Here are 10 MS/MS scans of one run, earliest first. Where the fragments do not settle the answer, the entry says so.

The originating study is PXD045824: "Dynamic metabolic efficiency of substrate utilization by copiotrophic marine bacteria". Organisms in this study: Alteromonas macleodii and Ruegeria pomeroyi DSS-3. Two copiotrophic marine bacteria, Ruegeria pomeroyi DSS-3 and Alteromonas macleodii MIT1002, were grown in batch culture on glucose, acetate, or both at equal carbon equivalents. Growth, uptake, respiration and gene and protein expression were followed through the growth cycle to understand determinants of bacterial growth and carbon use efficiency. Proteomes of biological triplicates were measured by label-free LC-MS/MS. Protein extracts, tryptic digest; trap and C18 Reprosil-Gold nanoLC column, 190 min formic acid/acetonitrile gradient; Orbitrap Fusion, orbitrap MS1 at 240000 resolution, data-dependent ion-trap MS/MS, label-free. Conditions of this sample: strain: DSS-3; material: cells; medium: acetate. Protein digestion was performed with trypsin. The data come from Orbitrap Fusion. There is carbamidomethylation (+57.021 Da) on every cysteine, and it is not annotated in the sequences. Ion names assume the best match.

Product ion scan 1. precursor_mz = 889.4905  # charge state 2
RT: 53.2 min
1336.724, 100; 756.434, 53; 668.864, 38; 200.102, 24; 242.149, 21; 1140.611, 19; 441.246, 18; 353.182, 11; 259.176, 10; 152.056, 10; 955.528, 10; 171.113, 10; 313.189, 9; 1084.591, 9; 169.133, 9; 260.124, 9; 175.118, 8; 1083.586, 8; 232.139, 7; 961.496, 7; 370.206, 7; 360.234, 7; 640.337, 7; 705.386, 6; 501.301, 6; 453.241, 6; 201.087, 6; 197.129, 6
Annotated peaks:
175.118: y1 +R
232.139: y2 +G
360.234: y3 +K
756.434: y7
955.528: y9 +AQ
1083.586: y10 +Q
1140.611: y11 +G
1336.724: y13 +PV
668.864: y13(2+)
171.113: b2 +GL
242.149: b3 +A
370.206: b4 +Q
441.246: b5 +A
353.182: b4-17
169.133: internal PV-28
197.129: internal PV
200.102: internal AQ
201.087: internal EA
313.189: internal LAQ
453.241: internal PVGQA
1084.591: y10 iso1
Top hit: GLAQAPVGQAQPEAVKGR isolated at M+1, 0.99
Modifications: none
Bond coverage: 11 of 17
Order not fixed by the main ion series: G1-L2, P6-V7, A10-Q11, P12-V15

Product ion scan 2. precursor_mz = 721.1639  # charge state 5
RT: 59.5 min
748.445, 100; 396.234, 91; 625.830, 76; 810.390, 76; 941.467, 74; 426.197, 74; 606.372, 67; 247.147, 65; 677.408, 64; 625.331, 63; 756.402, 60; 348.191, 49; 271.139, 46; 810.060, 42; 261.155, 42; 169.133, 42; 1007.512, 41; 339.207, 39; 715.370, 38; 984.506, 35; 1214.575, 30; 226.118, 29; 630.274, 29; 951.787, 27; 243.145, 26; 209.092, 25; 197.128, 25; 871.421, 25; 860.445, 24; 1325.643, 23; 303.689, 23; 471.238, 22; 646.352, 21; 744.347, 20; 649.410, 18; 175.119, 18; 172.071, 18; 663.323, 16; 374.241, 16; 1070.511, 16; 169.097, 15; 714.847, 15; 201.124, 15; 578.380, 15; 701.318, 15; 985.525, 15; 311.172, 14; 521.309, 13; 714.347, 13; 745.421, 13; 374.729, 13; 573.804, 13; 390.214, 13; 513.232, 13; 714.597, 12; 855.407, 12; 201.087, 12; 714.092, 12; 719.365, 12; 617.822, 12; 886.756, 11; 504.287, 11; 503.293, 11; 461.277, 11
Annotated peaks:
503.293: y4
715.370: y6 +PD
941.467: y8 +PE
471.238: y8(2+)
1070.511: y9 +E
1325.643: y12 +PSA
663.323: y12(2+)
855.407: y16(2+)
1214.575: y23(2+)
810.060: y23(3+)
951.787: y27(3+)
396.234: b4
247.147: b5(2+) +P
606.372: b6 +I
303.689: b6(2+)
677.408: b7 +A
339.207: b7(2+)
748.445: b8 +A
374.729: b8(2+)
201.124: y2-17
243.145: y4-18(2+)
578.380: a6
649.410: a7
169.097: internal AP
169.133: internal PV-28
197.128: internal PV
201.087: internal AE
311.172: internal PVN
426.197: internal PVND
521.309: internal PAPIAA
810.390: y23(3+) iso1
Top hit: RAPAPIAAPVNDPPMHGAKPADTPSAEPEPDREAK isolated at M+1, 0.85; else anything else, 0.15
Modifications: none
Bond coverage: 12 of 34
Order not fixed by the main ion series: R1-A4, P9-D12, P13-K19, P20-T23, P24-A26, P28-E29, P30-D31, R32-K35

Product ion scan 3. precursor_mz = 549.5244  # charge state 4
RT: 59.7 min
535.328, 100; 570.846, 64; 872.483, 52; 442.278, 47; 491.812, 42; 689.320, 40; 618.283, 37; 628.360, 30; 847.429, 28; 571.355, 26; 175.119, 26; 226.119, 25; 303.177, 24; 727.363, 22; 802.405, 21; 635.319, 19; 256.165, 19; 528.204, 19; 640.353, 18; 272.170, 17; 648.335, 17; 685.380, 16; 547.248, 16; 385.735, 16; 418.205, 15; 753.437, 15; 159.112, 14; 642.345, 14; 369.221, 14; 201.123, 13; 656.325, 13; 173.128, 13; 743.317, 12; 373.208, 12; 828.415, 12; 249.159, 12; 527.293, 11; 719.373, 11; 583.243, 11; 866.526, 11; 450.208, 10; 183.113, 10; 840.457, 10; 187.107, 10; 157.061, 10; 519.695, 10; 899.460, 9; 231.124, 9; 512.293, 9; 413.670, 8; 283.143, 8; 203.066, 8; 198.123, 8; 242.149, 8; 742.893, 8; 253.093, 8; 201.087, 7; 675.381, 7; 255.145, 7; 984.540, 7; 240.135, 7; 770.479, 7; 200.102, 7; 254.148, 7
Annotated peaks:
175.119: y1 +R
272.170: y2 +P
385.735: y6(2+)
442.278: y7(2+) +L
491.812: y8(2+) +V
535.328: y9(2+) +S
570.846: y10(2+) +A
628.360: y11(2+) +D
685.380: y12(2+) +N
742.893: y13(2+) +D
203.066: b2 +SD
583.243: b5 +KHD
413.670: b7(2+) +QD
528.204: b9(2+) +ND
255.145: y2-17
512.293: y4-17
640.353: y5-17
753.437: y6-17
866.526: y7-17
450.208: b4-18
519.695: b9-17(2+)
159.112: internal SV-28
187.107: internal SV
242.149: internal LQ
253.093: internal HD
Top hit: SDKHDQDNDASVLLQTRPR, 0.99
Modifications: none
Bond coverage: 12 of 18
Order not fixed by the main ion series: S1-D2, K3-D5, L14-R17

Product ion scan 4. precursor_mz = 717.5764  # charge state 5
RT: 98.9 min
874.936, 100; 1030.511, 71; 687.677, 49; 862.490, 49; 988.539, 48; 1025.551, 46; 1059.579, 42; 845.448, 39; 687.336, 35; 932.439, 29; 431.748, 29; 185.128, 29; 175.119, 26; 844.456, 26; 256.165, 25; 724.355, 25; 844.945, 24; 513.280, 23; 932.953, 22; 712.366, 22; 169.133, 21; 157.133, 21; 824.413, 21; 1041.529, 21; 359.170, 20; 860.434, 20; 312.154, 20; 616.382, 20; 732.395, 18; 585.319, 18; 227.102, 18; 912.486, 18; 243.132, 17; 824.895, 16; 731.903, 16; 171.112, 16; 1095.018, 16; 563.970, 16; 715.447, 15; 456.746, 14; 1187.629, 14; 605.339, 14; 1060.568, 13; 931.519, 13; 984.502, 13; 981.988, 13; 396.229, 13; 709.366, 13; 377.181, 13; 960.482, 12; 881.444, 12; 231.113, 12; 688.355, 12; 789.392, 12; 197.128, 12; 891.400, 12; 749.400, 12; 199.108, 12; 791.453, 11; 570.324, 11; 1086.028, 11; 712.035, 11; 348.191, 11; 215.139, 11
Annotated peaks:
175.119: y1 +R
912.486: y8
456.746: y8(2+)
1041.529: y9 +E
874.936: y15(2+)
932.439: y16(2+) +D
981.988: y17(2+) +V
1030.511: y18(2+) +P
687.336: y18(3+)
1095.018: y19(2+) +E
171.112: b2 +IG
791.453: b8
396.229: b8(2+)
862.490: b9 +A
431.748: b9(2+)
1025.551: b10 +Y
513.280: b10(2+)
605.339: b12(2+) +LA
1086.028: y19-18(2+)
157.133: internal LA-28
169.133: internal PV-28
185.128: internal LA
197.128: internal PV
199.108: internal PT
215.139: internal LE-28
227.102: internal EP
243.132: internal LE
256.165: internal LAA
312.154: internal PVD
348.191: internal AYL
377.181: internal AAAY
Top hit: IGPRPQAAAYLAALEPVDPTTRHDEPQAQELAR isolated at M+2, 0.90
Modifications: none
Bond coverage: 13 of 32
Order not fixed by the main ion series: I1-G2, P3-A8, L11-A12, A13-L14, P19-D24, P26-A32

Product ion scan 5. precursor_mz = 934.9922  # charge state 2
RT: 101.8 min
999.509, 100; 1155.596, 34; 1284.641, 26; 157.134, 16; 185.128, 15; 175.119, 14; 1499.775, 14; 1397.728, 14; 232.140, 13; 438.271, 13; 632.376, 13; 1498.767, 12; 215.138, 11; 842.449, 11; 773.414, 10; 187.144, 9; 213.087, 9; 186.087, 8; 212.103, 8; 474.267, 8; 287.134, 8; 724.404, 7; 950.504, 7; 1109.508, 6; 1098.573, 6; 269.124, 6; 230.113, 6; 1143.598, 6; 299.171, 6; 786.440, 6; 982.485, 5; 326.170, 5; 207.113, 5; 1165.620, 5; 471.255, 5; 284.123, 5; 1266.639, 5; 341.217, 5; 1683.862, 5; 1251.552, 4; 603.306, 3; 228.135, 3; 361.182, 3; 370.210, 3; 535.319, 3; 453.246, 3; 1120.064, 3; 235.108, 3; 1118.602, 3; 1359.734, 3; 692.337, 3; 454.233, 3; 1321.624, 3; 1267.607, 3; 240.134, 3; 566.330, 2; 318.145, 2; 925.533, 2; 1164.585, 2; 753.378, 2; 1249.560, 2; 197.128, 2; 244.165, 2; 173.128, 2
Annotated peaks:
175.119: y1 +R
232.140: y2 +G
361.182: y3 +E
474.267: y4 +L
603.306: y5 +E
773.414: y7 +GL
999.509: y9 +PE
1098.573: y10 +V
1155.596: y11 +G
1284.641: y12 +E
1397.728: y13 +L
1498.767: y14 +T
1683.862: y16 +GQ
185.128: b2 +AI
370.210: b4 +GQ
471.255: b5 +T
982.485: y9-17
1266.639: y12-18
1267.607: y12-17
453.246: b5-18
454.233: b5-17
566.330: b6-18
753.378: b8-17
157.134: a2
186.087: internal GQ
187.144: internal TL-28
197.128: internal VP
212.103: internal QT-18
215.138: internal TL
230.113: internal QT
269.124: internal GQT-18
284.123: internal PEG
287.134: internal GQT
299.171: internal IGQ
326.170: internal VPE
1499.775: y14 iso1
Top hit: AIGQTLEGVPEGLELEGR isolated at M+1, 0.99
Modifications: none
Bond coverage: 13 of 17
Order not fixed by the main ion series: A1-I2, G3-Q4, P10-E11, G12-L13

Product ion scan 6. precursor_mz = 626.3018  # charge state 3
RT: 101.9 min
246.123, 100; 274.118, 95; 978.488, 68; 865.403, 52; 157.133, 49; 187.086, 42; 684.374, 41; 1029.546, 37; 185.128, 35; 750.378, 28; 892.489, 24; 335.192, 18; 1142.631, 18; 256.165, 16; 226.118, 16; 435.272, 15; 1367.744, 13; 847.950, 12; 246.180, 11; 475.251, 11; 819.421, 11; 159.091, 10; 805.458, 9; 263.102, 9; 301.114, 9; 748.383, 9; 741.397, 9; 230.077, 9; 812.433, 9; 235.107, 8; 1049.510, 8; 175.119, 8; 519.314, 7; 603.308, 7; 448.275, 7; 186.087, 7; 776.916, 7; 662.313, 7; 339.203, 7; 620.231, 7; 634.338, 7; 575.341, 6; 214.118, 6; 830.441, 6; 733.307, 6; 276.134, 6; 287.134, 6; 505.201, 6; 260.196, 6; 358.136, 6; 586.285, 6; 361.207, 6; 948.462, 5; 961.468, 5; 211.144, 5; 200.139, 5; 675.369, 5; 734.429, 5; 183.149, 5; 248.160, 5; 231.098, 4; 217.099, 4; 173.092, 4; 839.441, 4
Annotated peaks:
248.160: y2 +TK
335.192: y3 +S
448.275: y4 +I
519.314: y5 +A
634.338: y6 +D
748.383: y7 +N
819.421: y8 +A
948.462: y9 +E
1049.510: y10 +T
263.102: b2 +FD
662.313: b6
235.107: a2
Top hit: FDTANLYTEANDAISTK isolated at M+3, 0.90
Modifications: none
Bond coverage: 11 of 16
Order not fixed by the main ion series: F1-D2, T3-L6, T16-K17

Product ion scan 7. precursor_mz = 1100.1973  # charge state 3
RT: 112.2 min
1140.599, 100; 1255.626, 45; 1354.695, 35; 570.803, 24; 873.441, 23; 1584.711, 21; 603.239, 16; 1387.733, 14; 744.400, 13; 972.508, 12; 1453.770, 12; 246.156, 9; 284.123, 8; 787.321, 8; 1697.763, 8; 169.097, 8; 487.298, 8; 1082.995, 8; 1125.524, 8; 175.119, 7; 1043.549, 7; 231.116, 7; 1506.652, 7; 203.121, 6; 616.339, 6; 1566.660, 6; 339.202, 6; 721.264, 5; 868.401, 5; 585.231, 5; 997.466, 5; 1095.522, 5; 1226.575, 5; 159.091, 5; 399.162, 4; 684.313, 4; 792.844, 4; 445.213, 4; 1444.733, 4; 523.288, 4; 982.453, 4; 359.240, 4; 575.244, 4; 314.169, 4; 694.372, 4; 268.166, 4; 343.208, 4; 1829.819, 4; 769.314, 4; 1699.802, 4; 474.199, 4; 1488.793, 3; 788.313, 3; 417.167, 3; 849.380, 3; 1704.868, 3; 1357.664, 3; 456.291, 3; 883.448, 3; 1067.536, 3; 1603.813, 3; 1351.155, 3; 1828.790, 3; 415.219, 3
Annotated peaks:
175.119: y1 +R
246.156: y2 +A
359.240: y3 +I
487.298: y4 +Q
616.339: y5 +E
744.400: y6 +Q
873.441: y7 +E
972.508: y8 +V
1043.549: y9 +A
1140.599: y10 +P
570.803: y10(2+)
1255.626: y11 +D
1354.695: y12 +V
1453.770: y13 +V
474.199: b4
603.239: b5 +E
787.321: b7 +PS
997.466: b9 +PL
1125.524: b10 +Q
1226.575: b11 +T
1697.763: b16
399.162: b3-18
585.231: b5-18
769.314: b7-18
1566.660: b15-18
575.244: a5
169.097: internal PA
268.166: internal PAV
284.123: internal GEP
314.169: internal VVD
339.202: internal PLQ
523.288: internal PSPLQ
159.091: Imm-W
Top hit: WTEGEPSPLQTEDGGIM[Oxidation]VVDPAVEQEQIAR isolated at M+1, 0.99
Modifications: oxidation on M17
Bond coverage: 20 of 29
Order not fixed by the main ion series: W1-G4, P6-S7, P8-L9, E12-I16

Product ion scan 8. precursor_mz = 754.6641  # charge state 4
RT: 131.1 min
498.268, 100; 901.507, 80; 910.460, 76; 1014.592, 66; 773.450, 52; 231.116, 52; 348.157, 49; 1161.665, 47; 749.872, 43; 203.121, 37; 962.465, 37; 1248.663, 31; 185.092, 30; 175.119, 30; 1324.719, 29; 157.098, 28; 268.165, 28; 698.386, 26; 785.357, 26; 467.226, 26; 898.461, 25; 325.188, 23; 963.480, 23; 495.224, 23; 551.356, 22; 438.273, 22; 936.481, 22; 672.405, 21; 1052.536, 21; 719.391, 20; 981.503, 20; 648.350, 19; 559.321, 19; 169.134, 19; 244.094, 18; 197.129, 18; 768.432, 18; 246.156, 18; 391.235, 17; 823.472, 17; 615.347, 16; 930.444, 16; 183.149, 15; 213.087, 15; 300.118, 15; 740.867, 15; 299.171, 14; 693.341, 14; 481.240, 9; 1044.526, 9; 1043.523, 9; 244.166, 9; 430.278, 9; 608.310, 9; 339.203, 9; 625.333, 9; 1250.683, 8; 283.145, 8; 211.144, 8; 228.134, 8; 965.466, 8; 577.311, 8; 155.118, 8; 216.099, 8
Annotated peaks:
175.119: y1 +R
498.268: y4 +PPE
698.386: y6 +SI
910.460: y8 +PD
981.503: y9 +A
1052.536: y10 +A
1248.663: y12 +PV
231.116: b2 +VM
481.240: y4-17
963.480: y9-18
203.121: a2
228.134: internal GGL
268.165: internal PVA
300.118: internal PDS
325.188: internal PGGL
339.203: internal QPL
438.273: internal QPLV
551.356: internal PGGLII
615.347: internal PLVGFT
Top hit: VMVPGGLIISGQPLVGFTPVAAPDSIPPER isolated at M+1, 0.85; else anything else, 0.15
Modifications: none
Bond coverage: 8 of 29
Order not fixed by the main ion series: V1-M2, V3-T18, P19-V20, P23-D24, S25-I26, P27-E29

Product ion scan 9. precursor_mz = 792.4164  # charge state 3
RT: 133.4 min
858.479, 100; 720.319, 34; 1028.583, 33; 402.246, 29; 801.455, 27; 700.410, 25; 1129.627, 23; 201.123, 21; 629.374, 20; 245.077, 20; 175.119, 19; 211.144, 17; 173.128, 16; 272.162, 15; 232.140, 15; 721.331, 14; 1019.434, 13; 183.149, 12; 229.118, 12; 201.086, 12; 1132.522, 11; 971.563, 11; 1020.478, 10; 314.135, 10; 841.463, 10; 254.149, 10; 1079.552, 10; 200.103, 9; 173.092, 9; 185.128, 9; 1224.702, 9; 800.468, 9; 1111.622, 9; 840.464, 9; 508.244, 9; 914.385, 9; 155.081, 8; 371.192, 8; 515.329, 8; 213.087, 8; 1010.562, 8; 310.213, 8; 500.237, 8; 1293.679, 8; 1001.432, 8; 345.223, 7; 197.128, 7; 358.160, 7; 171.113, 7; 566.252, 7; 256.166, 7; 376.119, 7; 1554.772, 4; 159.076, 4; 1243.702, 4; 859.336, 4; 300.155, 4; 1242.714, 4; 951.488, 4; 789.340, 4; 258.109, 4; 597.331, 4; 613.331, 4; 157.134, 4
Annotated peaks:
175.119: y1 +R
232.140: y2 +G
345.223: y3 +L
402.246: y4 +G
515.329: y5 +L
629.374: y6 +N
700.410: y7 +A
801.455: y8 +T
858.479: y9 +G
971.563: y10 +L
1028.583: y11 +G
1129.627: y12 +T
1242.714: y13 +L
256.166: b3 +AAL
371.192: b4 +D
500.237: b5 +E
789.340: b8 +GMT
1019.434: b10 +TE
1132.522: b11 +I
840.464: y9-18
1111.622: y12-18
1224.702: y13-18
1001.432: b10-18
155.081: internal TA-18
157.134: internal AL-28
159.076: internal TG
171.113: internal GL
173.092: internal TA
185.128: internal AL
201.123: internal LD-28
229.118: internal LD
245.077: internal DE
254.149: internal LTG-18
272.162: internal LTG
300.155: internal ALD
358.160: internal LDE
841.463: y9-18 iso1
Top hit: AALDEGMTTEILTGLGTANLGLGR isolated at M+1, 0.50; else AALDEGMTTEILTGIGTANLGLGR isolated at M+1, 0.50
These differ only by I and L, which have the same mass.

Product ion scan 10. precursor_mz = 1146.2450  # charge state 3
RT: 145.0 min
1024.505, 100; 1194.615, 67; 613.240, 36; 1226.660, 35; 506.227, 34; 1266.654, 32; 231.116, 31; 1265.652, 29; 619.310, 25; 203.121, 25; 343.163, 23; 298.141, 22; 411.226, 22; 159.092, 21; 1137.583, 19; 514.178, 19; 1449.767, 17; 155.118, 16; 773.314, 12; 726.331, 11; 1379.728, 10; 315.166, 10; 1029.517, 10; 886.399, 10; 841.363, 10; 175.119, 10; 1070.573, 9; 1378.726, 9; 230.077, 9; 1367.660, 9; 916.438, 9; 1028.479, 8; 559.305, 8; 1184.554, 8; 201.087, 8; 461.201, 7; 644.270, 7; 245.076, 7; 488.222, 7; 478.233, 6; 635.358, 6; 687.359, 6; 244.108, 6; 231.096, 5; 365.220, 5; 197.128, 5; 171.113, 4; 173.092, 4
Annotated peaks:
175.119: y1 +R
635.358: y5
1024.505: y8 +PYE
1137.583: y9 +L
1194.615: y10 +G
1265.652: y11 +A
1378.726: y12 +L
1449.767: y13 +A
230.077: b3 +DGG
343.163: b4 +L
506.227: b5 +Y
619.310: b6 +L
916.438: b9 +PAE
1029.517: b10 +I
488.222: b5-18
315.166: a4
478.233: a5
171.113: internal GL
173.092: internal AE-28
197.128: internal PV
201.087: internal AE
245.076: internal DE
298.141: internal PAE
411.226: internal LPAE
644.270: internal PVM[Oxidation]GQD
1266.654: y11 iso1
1379.728: y12 iso1
Top hit: DGGLYLPAEIPVM[Oxidation]GQDEIAALAGLPYEEIAFR isolated at M+2, 0.90
Modifications: oxidation on M13
Bond coverage: 14 of 31
Order not fixed by the main ion series: D1-G3, P7-E9, P11-A19, P25-E27, E28-F31